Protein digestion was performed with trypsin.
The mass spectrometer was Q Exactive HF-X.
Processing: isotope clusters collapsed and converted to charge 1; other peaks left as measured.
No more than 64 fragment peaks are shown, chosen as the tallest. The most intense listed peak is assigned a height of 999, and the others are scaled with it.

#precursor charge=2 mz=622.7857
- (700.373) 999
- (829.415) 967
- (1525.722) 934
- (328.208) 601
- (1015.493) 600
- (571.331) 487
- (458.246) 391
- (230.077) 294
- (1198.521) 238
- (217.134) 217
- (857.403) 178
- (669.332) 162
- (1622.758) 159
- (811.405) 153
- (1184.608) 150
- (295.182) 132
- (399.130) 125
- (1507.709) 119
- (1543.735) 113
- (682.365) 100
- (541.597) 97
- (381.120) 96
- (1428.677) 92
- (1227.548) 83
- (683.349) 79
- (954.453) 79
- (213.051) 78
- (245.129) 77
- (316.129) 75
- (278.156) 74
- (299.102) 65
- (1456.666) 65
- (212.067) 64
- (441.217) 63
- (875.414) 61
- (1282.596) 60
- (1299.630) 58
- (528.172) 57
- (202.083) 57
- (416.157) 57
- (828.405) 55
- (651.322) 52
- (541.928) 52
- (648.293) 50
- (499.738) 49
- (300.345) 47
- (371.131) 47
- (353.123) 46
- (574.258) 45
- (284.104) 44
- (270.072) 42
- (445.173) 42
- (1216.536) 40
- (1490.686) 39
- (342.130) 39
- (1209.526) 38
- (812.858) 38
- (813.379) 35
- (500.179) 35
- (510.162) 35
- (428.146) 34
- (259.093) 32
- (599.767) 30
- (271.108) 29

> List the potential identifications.
1. DNWEELYNR[Label:13C(6)] (prob. 0.99)

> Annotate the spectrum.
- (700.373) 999 y5
- (829.415) 967 y6
- (1525.722) 934 ?
- (328.208) 601 ?
- (1015.493) 600 y7
- (571.331) 487 y4
- (458.246) 391 y3
- (230.077) 294 b2
- (1198.521) 238 ?
- (217.134) 217 ?
- (857.403) 178 ?
- (669.332) 162 ?
- (1622.758) 159 ?
- (811.405) 153 y6-H2O
- (1184.608) 150 ?
- (295.182) 132 y2
- (399.130) 125 b3-NH3
- (1507.709) 119 ?
- (1543.735) 113 ?
- (682.365) 100 y5-H2O
- (541.597) 97 ?
- (381.120) 96 ?
- (1428.677) 92 ?
- (1227.548) 83 ?
- (683.349) 79 y5-NH3
- (954.453) 79 ?
- (213.051) 78 b2-NH3
- (245.129) 77 ?
- (316.129) 75 WE internal
- (278.156) 74 y2-NH3
- (299.102) 65 ?
- (1456.666) 65 ?
- (212.067) 64 b2-H2O
- (441.217) 63 y3-NH3
- (875.414) 61 ?
- (1282.596) 60 ?
- (1299.630) 58 ?
- (528.172) 57 b4-NH3
- (202.083) 57 a2
- (416.157) 57 b3
- (828.405) 55 ?
- (651.322) 52 ?
- (541.928) 52 ?
- (648.293) 50 ?
- (499.738) 49 y7-NH3++
- (300.345) 47 ?
- (371.131) 47 ?
- (353.123) 46 ?
- (574.258) 45 ?
- (284.104) 44 ?
- (270.072) 42 ?
- (445.173) 42 WEE internal
- (1216.536) 40 ?
- (1490.686) 39 ?
- (342.130) 39 ?
- (1209.526) 38 ?
- (812.858) 38 ?
- (813.379) 35 ?
- (500.179) 35 ?
- (510.162) 35 ?
- (428.146) 34 ?
- (259.093) 32 EE internal
- (599.767) 30 ?
- (271.108) 29 ?